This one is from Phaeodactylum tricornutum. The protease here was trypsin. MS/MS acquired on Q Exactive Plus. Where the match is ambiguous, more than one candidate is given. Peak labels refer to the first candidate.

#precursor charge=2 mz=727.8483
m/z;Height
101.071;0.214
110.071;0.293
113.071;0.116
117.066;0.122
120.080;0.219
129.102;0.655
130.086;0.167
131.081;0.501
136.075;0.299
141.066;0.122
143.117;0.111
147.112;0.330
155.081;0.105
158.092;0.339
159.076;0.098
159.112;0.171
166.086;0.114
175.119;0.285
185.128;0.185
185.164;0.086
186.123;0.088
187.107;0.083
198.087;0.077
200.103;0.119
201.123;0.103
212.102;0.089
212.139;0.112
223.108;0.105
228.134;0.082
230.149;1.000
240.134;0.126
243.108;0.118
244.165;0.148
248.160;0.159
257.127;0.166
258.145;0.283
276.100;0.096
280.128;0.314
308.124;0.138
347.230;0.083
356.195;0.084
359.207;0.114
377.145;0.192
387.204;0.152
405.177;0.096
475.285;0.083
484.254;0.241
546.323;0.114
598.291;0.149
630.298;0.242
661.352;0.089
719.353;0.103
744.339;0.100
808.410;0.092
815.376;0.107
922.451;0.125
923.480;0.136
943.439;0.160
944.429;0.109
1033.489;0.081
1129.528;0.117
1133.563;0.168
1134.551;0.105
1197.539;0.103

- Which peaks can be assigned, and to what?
  101.071 imm. Q | 120.080 imm. F | 129.102 y1-H2O | 130.086 y1-NH3 | 131.081 a1 | 147.112 y1 | 159.076 b1 | 230.149 a2 | 240.134 b2-H2O | 248.160 y2 | 258.145 b2 | 347.230 y3 | 377.145 internal NFD | 405.177 b3 | 475.285 y4 | 546.323 y5 | 661.352 y6 | 808.410 y7 | 922.451 y8 | 1033.489 y9-NH3 | 1197.539 y10

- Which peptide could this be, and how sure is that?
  {"(cam)-TVM(ox)QNFDAQVTK": "90%"}